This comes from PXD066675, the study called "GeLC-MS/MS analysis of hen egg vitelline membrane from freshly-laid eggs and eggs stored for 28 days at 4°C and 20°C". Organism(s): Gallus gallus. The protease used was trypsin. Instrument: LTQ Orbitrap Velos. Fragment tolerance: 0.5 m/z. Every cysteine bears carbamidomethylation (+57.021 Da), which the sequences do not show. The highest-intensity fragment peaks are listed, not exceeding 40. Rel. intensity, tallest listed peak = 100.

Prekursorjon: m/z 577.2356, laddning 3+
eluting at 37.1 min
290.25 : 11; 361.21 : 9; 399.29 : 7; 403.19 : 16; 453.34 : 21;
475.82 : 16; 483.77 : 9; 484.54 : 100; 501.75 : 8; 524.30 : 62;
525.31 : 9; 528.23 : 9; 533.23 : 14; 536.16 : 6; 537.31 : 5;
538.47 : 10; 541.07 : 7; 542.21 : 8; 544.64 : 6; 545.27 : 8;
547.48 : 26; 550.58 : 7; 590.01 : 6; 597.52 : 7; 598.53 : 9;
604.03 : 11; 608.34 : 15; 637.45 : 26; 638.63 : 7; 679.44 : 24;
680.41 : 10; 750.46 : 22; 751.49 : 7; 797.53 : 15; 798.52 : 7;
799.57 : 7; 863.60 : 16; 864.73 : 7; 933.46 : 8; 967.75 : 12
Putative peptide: YDEHECVCIYEGR - highly likely, 90%
Intensity explained: 52%; Backbone bonds with an ion: 6 of 12; From protein: VWFD domain-containing protein (MUC5ACL, A0A8V0ZTK4); Order not fixed by the main ion series: Y1-D2, E3-H4, E5-V7, E11-R13
Fragment annotation: {"y3": 361.21, "y6^2+": 399.29, "y11^3+": 484.54, "y4": 524.30, "y4 13C": 525.31, "b8-H2O^2+": 538.47, "b4": 545.27, "b8^2+": 547.48, "b9^2+": 604.03, "y5": 637.45, "y5 13C": 638.63, "y6": 797.53, "y6 13C": 798.52, "b7": 933.46}